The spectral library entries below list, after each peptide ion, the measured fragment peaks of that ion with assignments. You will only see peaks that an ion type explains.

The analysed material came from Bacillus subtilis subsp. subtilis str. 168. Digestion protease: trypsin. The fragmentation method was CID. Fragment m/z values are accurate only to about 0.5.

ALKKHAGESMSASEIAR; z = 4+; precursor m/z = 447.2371
175.10;8 "y1"
246.09;31 "y2"
313.22;7 "b3"
359.19;80 "y3"
360.20;7 "y3 iso1"
418.53;18 "b8^2"
488.26;23 "y4"
527.40;30 "b10^2"
561.98;25 "b11-18^2"
571.04;41 "b11^2"
575.32;24 "y5"
606.44;100 "b12^2"
650.07;20 "b13^2"
705.56;29 "b14-18^2"
714.53;36 "b14^2"
How sure: near certain

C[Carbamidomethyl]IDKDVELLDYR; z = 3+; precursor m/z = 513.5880
274.10;11 "b2"
338.21;73 "y2"
340.31;19 "y5^2"
430.73;51 "b7^2"
453.25;84 "y3"
487.27;100 "b8^2"
543.86;37 "b9^2"
566.33;91 "y4"
592.46;29 "b10-18^2"
601.41;38 "b10^2"
633.46;42 "y10^2"
679.44;50 "y5"
731.40;27 "b6"
808.48;11 "y6"
860.43;63 "b7"
973.57;31 "b8"
How sure: near certain

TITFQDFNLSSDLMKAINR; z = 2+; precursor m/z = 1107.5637
402.31;12 "y3"
473.26;38 "y4"
474.32;15 "y4 iso1"
601.42;34 "y5"
706.53;11 "b6"
732.54;23 "y6"
733.62;13 "y6 iso1"
845.58;70 "y7"
846.61;39 "y7 iso1"
950.27;58 "y16^2"
960.74;31 "y8"
961.65;11 "y8 iso1"
1000.84;99 "y17^2"
1047.66;43 "y9"
1048.68;23 "y9 iso1"
1063.61;12 "b9-17"
1080.72;28 "b9"
1081.58;15 "b9 iso1"
1134.69;100 "y10"
1135.70;59 "y10 iso1"
1247.96;49 "y11"
1248.90;17 "y11 iso1"
1361.81;54 "y12"
1362.87;42 "y12 iso1"
1508.90;69 "y13"
1509.90;64 "y13 iso1"
1605.96;10 "y14-18"
1624.07;42 "y14"
1624.91;37 "y14 iso1"
1752.01;14 "y15"
1753.00;13 "y15 iso1"
1812.98;12 "b16"
1814.11;10 "b16 iso1"
How sure: near certain